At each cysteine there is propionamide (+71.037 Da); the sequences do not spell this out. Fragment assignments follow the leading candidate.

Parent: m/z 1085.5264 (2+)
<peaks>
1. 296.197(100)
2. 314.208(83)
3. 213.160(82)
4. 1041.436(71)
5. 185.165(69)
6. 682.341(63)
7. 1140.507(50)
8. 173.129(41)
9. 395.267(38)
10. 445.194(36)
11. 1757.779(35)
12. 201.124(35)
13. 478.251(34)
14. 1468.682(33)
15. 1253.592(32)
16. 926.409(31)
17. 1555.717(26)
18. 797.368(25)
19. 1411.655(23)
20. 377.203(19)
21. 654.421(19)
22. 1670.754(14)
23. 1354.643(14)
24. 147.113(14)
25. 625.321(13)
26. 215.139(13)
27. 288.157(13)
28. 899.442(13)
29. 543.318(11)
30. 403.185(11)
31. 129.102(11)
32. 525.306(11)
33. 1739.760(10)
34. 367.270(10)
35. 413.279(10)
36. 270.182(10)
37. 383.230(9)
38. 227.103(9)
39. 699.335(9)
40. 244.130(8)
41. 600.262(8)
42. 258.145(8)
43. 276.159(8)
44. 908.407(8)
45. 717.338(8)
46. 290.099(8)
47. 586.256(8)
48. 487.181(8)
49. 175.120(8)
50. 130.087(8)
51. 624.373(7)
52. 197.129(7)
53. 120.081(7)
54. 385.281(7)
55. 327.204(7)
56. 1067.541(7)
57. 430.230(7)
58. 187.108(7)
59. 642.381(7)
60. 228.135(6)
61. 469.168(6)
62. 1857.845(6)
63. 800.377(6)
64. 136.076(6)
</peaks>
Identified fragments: 147.113 is y1+ +K, 276.159 is y2+ +E, 377.203 is y3+ +T, 478.251 is y4+ +T, 625.321 is y5+ +F, 682.341 is y6+ +G, 797.368 is y7+ +D, 926.409 is y8+ +E, 1041.436 is y9+ +D, 1140.507 is y10+ +V, 1253.592 is y11+ +L, 1354.643 is y12+ +T, 1411.655 is y13+ +G, 1468.682 is y14+ +G, 1555.717 is y15+ +S, 1670.754 is y16+ +D, 1757.779 is y17+ +S, 213.160 is b2+ +VI, 314.208 is b3+ +T, 413.279 is b4+ +V, 129.102 is y1-H2O+, 130.087 is y1-NH3+, 258.145 is y2-H2O+, 908.407 is y8-H2O+, 1739.760 is y17-H2O+, 296.197 is b3-H2O+, 395.267 is b4-H2O+, 899.442 is b10-H2O+, 185.165 is a2+, 385.281 is a4+, 173.129 is int TV-CO, 187.108 is int VS, 197.129 is int IT-H2O, 201.124 is int TV, 215.139 is int IT, 288.157 is int TVS, 290.099 is int SDS, 403.185 is int TVSD, 120.081 is imm F
Candidate: VITVSDSGGTLVDEDGFTTEK (prob. 0.99)
Chemical formula: C92H148N22O38
Backbone bonds with an ion: 19 of 20

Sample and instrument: Enzyme: trypsin. The measurements were made on Q Exactive.